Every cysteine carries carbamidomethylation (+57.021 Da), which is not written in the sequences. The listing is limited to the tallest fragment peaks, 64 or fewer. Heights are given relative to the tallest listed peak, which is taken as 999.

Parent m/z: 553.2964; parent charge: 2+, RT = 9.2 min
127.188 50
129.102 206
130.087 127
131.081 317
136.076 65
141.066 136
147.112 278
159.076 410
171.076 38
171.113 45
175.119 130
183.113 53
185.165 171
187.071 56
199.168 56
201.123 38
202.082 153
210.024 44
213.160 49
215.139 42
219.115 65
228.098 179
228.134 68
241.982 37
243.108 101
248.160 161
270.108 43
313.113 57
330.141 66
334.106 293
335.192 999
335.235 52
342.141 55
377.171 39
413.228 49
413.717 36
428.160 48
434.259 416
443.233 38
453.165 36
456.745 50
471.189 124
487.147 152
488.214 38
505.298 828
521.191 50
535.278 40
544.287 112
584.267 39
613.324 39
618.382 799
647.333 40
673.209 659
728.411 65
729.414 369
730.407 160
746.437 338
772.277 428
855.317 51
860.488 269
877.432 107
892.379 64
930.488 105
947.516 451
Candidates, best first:
#1 GTSNQLAVSTK (very strong)
PTMs: none | Elemental formula: C45H80N14O18 | Calculated mass: 1104.5775 Da | Precursor mass error: +0.7 ppm | Intensity explained: 66% | Bonds covered: 9 of 10 | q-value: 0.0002 | Protein match: Talin-1 (TLN1, A0A2B4RDD9) | Location: 1284-1294 | Species: Stylophora pistillata | Neutral mass: 1104.578 Da | Residues the ladder does not order: G1-T2
Matched peaks: 129.102 -> y1-H2O, 130.087 -> y1-NH3, 131.081 -> a2, 141.066 -> b2-H2O, 147.112 -> y1, 159.076 -> b2, 171.113 -> int(AV), 202.082 -> int(SN), 228.098 -> b3-H2O, 243.108 -> int(NQ), 248.160 -> y2, 330.141 -> int(SNQ), 335.192 -> y3, 342.141 -> b4-H2O, 434.259 -> y4, 488.214 -> b5, 505.298 -> y5, 544.287 -> precursor-H2O²⁺, 584.267 -> b6-NH3, 618.382 -> y6, 729.414 -> y7-NH3, 746.437 -> y7, 860.488 -> y8, 930.488 -> y9-NH3, 947.516 -> y9

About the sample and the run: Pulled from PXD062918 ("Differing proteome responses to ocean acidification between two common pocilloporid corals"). Species sampled: Stylophora pistillata. Sample conditions: material: whole body tissue; treatment: seawater pCO2 ~480 ppm (control); time: 62 days; medium: seawater at 28 C; method: Q Exactive HF, label-free. Proteolysis: trypsin. Frag. method: HCD.